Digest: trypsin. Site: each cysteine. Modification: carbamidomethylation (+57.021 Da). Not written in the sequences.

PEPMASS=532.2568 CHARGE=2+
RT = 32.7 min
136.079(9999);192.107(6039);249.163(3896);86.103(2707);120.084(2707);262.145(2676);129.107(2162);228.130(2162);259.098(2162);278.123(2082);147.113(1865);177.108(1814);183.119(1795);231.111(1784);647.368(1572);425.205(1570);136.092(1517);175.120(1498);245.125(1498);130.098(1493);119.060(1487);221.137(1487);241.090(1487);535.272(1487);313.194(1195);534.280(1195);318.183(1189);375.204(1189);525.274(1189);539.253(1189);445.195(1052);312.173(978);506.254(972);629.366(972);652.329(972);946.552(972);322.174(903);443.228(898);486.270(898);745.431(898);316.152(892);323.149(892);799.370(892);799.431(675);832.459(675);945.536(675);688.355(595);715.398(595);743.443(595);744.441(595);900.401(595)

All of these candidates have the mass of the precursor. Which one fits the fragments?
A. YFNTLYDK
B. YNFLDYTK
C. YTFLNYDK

The peptide is YTFLNYDK (C).

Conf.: 99%
Peak labels:
imm(F) 120.084
a1 136.079
y1 147.113
y2 262.145
int(FLN) 375.204
y3 425.205
b4 525.274
y4 539.253
y5 652.329
y6 799.370
b7-NH3 900.401